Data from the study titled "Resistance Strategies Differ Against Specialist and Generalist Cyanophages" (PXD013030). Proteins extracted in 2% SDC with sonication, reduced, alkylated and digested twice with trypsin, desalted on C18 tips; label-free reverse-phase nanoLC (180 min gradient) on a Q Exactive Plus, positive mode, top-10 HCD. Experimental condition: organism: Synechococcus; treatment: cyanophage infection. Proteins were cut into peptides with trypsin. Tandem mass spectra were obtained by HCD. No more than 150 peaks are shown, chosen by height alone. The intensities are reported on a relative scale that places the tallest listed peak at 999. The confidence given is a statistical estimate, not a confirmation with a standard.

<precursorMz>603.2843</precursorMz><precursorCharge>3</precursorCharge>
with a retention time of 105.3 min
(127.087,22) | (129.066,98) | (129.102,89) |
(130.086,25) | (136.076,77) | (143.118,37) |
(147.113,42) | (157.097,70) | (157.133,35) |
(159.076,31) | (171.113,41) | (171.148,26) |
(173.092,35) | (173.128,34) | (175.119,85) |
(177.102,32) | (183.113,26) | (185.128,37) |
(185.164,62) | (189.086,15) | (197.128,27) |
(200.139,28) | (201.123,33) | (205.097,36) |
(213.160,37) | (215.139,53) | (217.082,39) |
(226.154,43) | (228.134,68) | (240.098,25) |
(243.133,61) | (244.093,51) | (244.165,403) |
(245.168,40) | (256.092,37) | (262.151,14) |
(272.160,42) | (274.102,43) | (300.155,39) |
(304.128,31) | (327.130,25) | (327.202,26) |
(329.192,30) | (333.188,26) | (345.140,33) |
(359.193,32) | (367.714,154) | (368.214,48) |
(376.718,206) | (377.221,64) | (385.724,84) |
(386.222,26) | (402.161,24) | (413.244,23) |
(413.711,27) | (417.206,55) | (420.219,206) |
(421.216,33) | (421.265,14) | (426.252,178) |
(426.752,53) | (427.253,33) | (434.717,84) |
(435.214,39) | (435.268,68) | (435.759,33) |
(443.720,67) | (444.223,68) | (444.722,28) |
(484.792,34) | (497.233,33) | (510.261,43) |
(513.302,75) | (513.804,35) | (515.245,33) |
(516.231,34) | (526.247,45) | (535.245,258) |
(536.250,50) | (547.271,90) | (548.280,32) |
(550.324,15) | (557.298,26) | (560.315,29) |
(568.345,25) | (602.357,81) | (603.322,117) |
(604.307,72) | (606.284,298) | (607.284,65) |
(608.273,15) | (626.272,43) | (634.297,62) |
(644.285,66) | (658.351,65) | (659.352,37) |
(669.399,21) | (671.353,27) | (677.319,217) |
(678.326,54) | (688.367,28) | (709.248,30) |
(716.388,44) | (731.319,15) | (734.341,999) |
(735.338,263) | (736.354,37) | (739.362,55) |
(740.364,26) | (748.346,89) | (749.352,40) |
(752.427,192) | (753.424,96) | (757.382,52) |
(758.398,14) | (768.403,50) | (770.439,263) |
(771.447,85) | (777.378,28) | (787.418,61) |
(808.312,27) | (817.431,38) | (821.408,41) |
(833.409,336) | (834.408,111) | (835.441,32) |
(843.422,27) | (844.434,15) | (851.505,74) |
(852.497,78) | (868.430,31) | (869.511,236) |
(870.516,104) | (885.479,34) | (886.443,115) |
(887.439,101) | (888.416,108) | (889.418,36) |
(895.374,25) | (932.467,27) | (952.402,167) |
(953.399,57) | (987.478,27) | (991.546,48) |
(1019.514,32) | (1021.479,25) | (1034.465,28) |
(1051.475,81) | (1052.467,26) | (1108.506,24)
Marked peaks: 147.113 y1 +K, 244.165 y2 +P, 359.193 y3 +D, 547.271 y5 +TS, 634.297 y6 +S, 748.346 y7 +N, 895.374 y8 +M(+15.99), 952.402 y9 +G, 1051.475 y10 +V, 526.247 y10^2, 129.066 b2 +GA, 244.093 b3 +D, 345.140 b4 +T, 402.161 b5 +G, 515.245 b6 +L, 644.285 b7 +E, 757.382 b8 +I, 129.102 y1-H2O, 130.086 y1-NH3, 226.154 y2-H2O, 731.319 y7-NH3, 987.478 y10-CH4SO, 327.130 b4-H2O, 497.233 b6-H2O, 626.272 b7-H2O, 739.362 b8-H2O, 245.168 y2 iso1, 548.280 y5 iso1, 740.364 b8-H2O iso1, 749.352 y7 iso1, 953.399 y9 iso1
Peptide call: GADTGLEIVGM(+15.99)NSTSDPK (very high)
Residues the ladder does not order: G1-A2, T14-S15